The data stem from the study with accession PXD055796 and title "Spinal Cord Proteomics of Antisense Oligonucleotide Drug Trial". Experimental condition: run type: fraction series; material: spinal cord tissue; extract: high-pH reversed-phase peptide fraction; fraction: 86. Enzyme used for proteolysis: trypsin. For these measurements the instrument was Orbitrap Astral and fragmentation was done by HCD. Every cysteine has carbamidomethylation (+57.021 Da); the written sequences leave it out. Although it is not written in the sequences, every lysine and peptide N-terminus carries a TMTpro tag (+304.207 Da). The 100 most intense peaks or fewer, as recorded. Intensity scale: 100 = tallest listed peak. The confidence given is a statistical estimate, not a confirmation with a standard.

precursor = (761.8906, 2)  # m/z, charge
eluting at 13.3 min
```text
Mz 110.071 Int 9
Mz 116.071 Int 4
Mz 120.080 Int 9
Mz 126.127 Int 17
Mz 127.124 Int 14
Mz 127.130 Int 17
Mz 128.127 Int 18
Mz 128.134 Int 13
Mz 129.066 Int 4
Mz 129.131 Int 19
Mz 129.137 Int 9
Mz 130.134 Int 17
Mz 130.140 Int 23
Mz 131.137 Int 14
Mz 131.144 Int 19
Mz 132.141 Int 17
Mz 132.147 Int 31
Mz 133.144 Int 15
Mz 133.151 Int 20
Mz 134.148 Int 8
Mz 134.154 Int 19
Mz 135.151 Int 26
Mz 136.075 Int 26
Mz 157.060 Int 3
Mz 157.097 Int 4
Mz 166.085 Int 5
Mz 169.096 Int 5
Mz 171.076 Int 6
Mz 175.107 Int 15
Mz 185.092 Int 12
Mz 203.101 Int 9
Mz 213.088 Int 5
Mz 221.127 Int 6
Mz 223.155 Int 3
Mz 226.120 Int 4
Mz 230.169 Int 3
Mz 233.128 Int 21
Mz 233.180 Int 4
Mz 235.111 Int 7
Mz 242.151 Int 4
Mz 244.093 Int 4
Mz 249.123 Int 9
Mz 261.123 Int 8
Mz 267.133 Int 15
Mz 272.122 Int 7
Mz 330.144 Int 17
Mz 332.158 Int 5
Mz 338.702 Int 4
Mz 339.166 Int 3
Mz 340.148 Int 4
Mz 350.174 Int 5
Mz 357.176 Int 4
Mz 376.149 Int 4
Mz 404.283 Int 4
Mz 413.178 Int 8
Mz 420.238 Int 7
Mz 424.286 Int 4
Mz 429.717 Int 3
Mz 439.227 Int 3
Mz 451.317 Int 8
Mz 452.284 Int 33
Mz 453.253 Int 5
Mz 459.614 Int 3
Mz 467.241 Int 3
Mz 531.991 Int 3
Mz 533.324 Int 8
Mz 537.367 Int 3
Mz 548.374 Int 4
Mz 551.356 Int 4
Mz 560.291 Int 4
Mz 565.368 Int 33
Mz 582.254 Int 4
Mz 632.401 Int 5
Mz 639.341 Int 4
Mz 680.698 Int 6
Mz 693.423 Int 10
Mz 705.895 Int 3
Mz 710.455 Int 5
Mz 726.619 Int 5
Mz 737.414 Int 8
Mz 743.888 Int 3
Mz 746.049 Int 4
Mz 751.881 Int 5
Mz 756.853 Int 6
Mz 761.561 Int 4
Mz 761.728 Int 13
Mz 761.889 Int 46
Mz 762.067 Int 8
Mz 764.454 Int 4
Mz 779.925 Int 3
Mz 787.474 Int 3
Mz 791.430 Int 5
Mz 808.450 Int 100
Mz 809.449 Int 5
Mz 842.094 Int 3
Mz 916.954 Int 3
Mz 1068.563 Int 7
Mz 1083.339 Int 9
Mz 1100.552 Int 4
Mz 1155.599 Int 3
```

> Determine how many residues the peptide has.
The peptide is 10 residues long.

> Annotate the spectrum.
m/z 120.08: imm(F)
m/z 126.13: tag reporter
m/z 127.12: tag reporter
m/z 127.13: tag reporter
m/z 128.13: tag reporter
m/z 128.13: tag reporter
m/z 129.13: tag reporter
m/z 129.14: tag reporter
m/z 130.13: tag reporter
m/z 130.14: tag reporter
m/z 131.14: tag reporter
m/z 131.14: tag reporter
m/z 132.14: tag reporter
m/z 132.15: tag reporter
m/z 133.14: tag reporter
m/z 133.15: tag reporter
m/z 134.15: tag reporter
m/z 134.15: tag reporter
m/z 135.15: tag reporter
m/z 136.08: imm(Y)
m/z 166.09: y1
m/z 249.12: y2-H2O
m/z 267.13: y2
m/z 350.17: y3-H2O
m/z 357.18: internal-LQD
m/z 376.15: internal-DPY
m/z 424.29: a1
m/z 452.28: b1
m/z 537.37: a2
m/z 565.37: b2
m/z 693.42: b3
m/z 761.89: precursor^2
m/z 791.43: b4-NH3
m/z 808.45: b4
m/z 809.45: b4 iso1
m/z 1068.56: b6
m/z 1155.60: b7

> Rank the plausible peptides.
FLQDPYSTTF
Estimated confidence: 99%

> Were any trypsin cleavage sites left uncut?
Zero.

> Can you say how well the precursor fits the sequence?
Against the calculated m/z of 761.8911, the error is -0.6 ppm.

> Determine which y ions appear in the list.
y1 and y2.